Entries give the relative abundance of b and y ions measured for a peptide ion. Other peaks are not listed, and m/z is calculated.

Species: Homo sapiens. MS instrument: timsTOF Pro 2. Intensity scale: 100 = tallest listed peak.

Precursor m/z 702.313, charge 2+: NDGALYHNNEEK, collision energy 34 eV
230.077 56 b2
276.155 55 y2
287.099 45 b3
358.136 61 b4
471.220 10 b5
633.284 40 y5
634.283 50 b6
770.343 49 y6
771.342 54 b7
885.385 60 b8
933.406 29 y7
999.428 43 b9
1046.490 73 y8
1117.527 40 y9
1128.470 26 b10
1174.549 100 y10
1257.513 95 b11

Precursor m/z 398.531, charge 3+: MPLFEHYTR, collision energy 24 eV
229.101 44 b2
276.167 41 y2
288.648 79 y4++
426.704 100 y6++
439.230 78 y3
483.246 85 y7++
531.772 79 y8++
576.289 38 y4
705.331 73 y5
852.400 90 y6
965.484 37 y7

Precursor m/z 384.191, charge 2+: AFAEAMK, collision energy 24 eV
278.153 30 y2
349.190 17 y3
419.193 22 b4
478.233 22 y4
490.230 16 b5
549.270 100 y5
696.339 27 y6

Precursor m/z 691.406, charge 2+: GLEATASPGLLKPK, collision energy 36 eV
244.166 57 y2
371.193 44 b4
372.261 33 y3
472.240 50 b5
543.277 44 b6
630.309 58 b7
752.503 100 y7
839.535 48 y8
897.468 33 b10
910.572 49 y9
1010.552 40 b11
1011.620 23 y10
1082.657 49 y11
1138.647 42 b12
1211.699 67 y12

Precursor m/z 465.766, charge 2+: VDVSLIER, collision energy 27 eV
215.103 13 b2
304.162 19 y2
314.171 10 b3
401.203 11 b4
417.246 24 y3
530.330 27 y4
617.362 100 y5
716.430 58 y6
756.414 5 b7
831.457 57 y7

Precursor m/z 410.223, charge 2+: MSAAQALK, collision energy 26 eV
260.197 11 y2
290.117 6 b3
331.234 5 y3
459.293 7 y4
489.213 2 b5
530.330 21 y5
560.250 4 b6
601.367 28 y6
688.399 100 y7

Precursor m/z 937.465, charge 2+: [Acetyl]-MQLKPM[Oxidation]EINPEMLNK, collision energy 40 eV
261.156 76 y2
302.117 58 b2
374.240 54 y3
415.201 43 b3
731.376 100 y6
845.419 53 y7
958.503 33 y8
1087.545 37 y9
1143.554 23 b9
1331.633 32 y11

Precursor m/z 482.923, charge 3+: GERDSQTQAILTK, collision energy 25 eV
273.119 66 b5++
337.149 56 b6++
343.172 78 b3
361.245 66 y3
387.672 100 b7++
458.199 63 b4
474.329 69 y4
543.762 61 b10++
545.231 59 b5
545.366 74 y5
630.849 73 y11++
673.290 36 b6
673.424 49 y6
774.338 43 b7
774.472 66 y7

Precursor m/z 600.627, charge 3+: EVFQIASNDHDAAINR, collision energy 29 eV
289.162 7 y2
376.187 22 b3
398.707 17 y7++
402.246 16 y3
473.283 11 y4
504.245 8 b4
513.242 23 y9++
544.320 22 y5
556.758 19 y10++
592.276 75 y11++
617.329 16 b5
648.818 100 y12++
659.347 22 y6
712.847 30 y13++
786.382 43 y14++
796.406 10 y7
911.433 10 y8
1004.468 6 b9
1025.476 17 y9
1112.508 9 y10
1183.545 11 y11

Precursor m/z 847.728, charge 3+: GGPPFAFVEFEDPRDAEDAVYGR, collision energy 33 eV
456.224 33 b5
527.261 97 b6
624.802 100 y11++
674.330 55 b7
682.315 48 y12++
746.837 79 y13++
773.398 58 b8
820.371 33 y14++
884.892 86 y15++
902.441 10 b9
934.427 70 y16++
1007.961 52 y17++
1043.479 72 y18++
1049.509 69 b10
1117.013 62 y19++
1165.540 72 y20++
1248.597 11 y11

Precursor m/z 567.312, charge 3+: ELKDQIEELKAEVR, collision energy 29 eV
274.187 65 y2
403.230 78 y3
422.748 75 y7++
474.267 47 y4
602.362 83 y5
614.314 24 b5
665.354 100 y11++
713.875 43 b12++
715.446 36 y6
727.398 75 b6
729.402 93 y12++
785.944 43 y13++
844.489 47 y7
856.441 54 b7
973.531 28 y8
985.484 60 b8
1086.615 43 y9
1098.568 51 b9

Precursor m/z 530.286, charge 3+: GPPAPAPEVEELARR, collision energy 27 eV
252.134 7 b3
323.171 18 b4
436.751 9 y7++
491.261 16 b6
515.341 13 y4
549.799 16 y9++
585.317 16 y10++
633.844 54 y11++
644.384 14 y5
669.362 70 y12++
717.889 100 y13++
773.426 8 y6
872.495 10 y7
945.468 14 b10
1001.537 9 y8
1098.590 13 y9